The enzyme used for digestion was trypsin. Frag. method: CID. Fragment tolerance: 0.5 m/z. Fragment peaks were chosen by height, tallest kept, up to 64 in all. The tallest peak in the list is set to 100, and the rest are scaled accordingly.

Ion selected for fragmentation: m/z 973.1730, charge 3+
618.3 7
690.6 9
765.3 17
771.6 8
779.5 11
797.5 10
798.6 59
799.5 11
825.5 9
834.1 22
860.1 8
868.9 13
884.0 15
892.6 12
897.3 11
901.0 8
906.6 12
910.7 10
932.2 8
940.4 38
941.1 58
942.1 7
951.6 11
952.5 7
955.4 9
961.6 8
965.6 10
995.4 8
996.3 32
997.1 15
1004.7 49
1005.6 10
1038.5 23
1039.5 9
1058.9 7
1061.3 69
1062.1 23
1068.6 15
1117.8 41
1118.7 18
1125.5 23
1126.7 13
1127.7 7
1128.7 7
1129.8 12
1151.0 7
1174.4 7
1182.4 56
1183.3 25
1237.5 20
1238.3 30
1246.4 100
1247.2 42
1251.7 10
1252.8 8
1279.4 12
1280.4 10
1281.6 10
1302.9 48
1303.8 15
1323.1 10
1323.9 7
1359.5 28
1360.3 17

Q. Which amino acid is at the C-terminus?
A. The residue is arginine (R).

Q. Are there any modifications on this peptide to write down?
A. No modification to report.

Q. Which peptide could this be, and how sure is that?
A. TVLIQELIQNVASEHGGYSIFTGVGER (99%)

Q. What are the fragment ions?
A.
mz,ion
618.3,y6
690.6,y13^2
765.3,y7
779.5,b7-H2O
797.5,b7
798.6,y15^2
834.1,y16^2
892.6,b8-H2O
910.7,b8
940.4,y18^2
965.6,y9
995.4,y19-H2O^2
1004.7,y19^2
1038.5,b9
1039.5,b9 M+1
1061.3,y20^2
1117.8,y21^2
1128.7,y10
1151.0,b21^2
1182.4,y22^2
1246.4,y23^2
1251.7,b11
1252.8,b11 M+1
1279.4,b24^2
1302.9,y24^2
1359.5,y25^2